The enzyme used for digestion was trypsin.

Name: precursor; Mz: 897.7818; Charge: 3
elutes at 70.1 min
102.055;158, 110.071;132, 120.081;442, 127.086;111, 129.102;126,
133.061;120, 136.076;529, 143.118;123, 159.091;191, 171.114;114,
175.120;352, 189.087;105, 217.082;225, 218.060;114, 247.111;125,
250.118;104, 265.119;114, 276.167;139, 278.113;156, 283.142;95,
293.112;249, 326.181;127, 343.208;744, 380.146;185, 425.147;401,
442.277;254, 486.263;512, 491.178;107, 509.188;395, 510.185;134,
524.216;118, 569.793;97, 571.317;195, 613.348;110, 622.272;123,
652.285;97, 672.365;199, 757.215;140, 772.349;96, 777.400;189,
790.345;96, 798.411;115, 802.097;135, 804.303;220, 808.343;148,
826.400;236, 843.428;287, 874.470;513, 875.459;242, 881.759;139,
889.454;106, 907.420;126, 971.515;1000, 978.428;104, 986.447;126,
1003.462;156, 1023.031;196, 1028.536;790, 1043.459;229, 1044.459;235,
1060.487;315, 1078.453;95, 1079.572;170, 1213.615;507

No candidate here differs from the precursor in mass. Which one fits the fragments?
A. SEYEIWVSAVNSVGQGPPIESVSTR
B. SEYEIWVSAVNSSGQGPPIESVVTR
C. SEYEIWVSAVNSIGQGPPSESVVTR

Option C.

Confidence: confident
Peak assignments:
175.120 y1
276.167 y2
874.470 y8
971.515 y9
486.263 y9²⁺
1028.536 y10
1213.615 y12
217.082 b2
380.146 b3
509.188 b4
622.272 b5
808.343 b6
907.420 b7
672.365 y6-H2O
569.793 y11-H2O²⁺
491.178 b4-H2O
790.345 b6-H2O
189.087 a2
143.118 internal-AV-CO
171.114 internal-AV
265.119 internal-EY-CO
283.142 internal-QGP
293.112 internal-EY
102.055 imm. E
136.076 imm. Y
159.091 imm. W